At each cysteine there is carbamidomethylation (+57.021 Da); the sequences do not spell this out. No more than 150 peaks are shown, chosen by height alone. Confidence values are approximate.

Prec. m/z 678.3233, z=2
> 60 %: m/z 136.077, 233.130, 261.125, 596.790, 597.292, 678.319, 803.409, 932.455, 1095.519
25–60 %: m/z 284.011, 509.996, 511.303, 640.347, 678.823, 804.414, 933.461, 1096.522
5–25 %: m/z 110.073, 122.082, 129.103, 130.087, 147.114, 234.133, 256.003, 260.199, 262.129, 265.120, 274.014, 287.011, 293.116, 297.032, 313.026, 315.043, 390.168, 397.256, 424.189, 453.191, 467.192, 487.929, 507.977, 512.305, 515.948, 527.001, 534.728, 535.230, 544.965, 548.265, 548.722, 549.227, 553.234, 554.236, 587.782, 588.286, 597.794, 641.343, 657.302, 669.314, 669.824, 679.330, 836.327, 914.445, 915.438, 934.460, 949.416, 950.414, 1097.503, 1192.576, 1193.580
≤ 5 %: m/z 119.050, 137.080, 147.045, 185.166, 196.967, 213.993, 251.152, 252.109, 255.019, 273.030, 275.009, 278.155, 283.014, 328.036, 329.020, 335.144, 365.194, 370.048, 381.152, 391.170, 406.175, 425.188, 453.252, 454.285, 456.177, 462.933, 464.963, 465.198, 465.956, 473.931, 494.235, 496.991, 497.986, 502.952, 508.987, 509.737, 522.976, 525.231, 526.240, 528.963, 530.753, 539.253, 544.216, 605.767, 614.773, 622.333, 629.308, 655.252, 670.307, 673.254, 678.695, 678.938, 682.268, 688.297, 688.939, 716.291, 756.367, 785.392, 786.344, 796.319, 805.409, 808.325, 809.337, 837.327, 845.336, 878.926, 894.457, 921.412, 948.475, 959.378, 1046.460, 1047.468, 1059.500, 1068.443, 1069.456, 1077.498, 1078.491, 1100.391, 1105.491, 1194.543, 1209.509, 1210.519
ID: YPYEYEGGHIK (secure, 99%)
Mods: none
Formula: C64H86N14O19
Measured neutral mass: 1354.632 Da
What each peak is: 596.790 is y10^2+, 1095.519 is y9, 233.130 is a2, 597.292 is y10^2+ isotope, 803.409 is y7, 136.077 is imm. Y, 932.455 is y8, 261.125 is b2, 678.319 is parent^2+, 678.823 is parent^2+ isotope, 1096.522 is y9 isotope, 933.461 is y8 isotope, 804.414 is y7 isotope, 511.303 is y5, 640.347 is y6, 390.168 is internal PYE, 548.722 is b9^2+, 679.330 is parent^2+ 2nd isotope, 553.234 is b4, 597.794 is y10^2+ 2nd isotope, 1192.576 is y10, 549.227 is b9^2+ isotope, 293.116 is internal YE, 1193.580 is y10 isotope, 147.114 is y1, 260.199 is y2, 548.265 is y9^2+, 914.445 is y8-H2O, 424.189 is b3, 587.782 is y10-H2O^2+, 265.120 is internal YE-CO, 234.133 is a2 isotope, 512.305 is y5 isotope, 110.073 is imm. H, 262.129 is b2 isotope, 130.087 is y1-NH3, 554.236 is b4 isotope, 129.103 is y1-H2O, 588.286 is y10-H2O^2+ isotope, 669.314 is parent-H2O^2+, 934.460 is y8 2nd isotope, 397.256 is y3, 391.170 is internal PYE isotope, 959.378 is b8, 1077.498 is y9-H2O, 252.109 is internal GGH, 365.194 is internal GGHI, 454.285 is y4, 622.333 is y6-H2O, 137.080 is imm. Y isotope, 716.291 is b5, 381.152 is internal EGGH, 406.175 is b3-H2O, 845.336 is b6, 251.152 is internal HI, 456.177 is internal YEY, 539.253 is y9-H2O^2+, 785.392 is y7-H2O

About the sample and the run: The sample comes from Homo sapiens. Protease for the digest: trypsin. The technique used to fragment the peptides was HCD.